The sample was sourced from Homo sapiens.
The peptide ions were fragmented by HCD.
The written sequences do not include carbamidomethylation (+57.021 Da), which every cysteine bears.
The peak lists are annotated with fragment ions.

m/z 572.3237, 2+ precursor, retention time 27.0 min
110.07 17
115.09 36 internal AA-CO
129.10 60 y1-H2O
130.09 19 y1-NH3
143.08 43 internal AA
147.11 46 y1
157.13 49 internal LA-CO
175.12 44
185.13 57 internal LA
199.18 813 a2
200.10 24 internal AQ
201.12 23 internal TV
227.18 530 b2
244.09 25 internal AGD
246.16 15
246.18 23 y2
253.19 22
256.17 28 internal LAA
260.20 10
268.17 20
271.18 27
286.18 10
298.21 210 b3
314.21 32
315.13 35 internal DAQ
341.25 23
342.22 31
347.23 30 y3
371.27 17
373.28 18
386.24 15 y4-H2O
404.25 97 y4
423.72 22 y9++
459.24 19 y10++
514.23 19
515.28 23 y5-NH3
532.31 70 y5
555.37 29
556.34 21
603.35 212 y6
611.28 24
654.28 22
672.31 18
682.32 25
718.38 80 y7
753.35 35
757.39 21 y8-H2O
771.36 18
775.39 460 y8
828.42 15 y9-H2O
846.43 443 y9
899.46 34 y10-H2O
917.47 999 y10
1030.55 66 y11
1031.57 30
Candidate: LLAAGDAQGTVK (99%)
Chemical formula: C49H86N14O17; Matched intensity: 90%; Protein match: Cytoplasmic dynein 2 intermediate chain 2 (DYNC2I2, Q96EX3); Position in protein: 497-508; Organism: Homo sapiens; Measured neutral mass: 1142.633 Da; Stretches of unproven order: none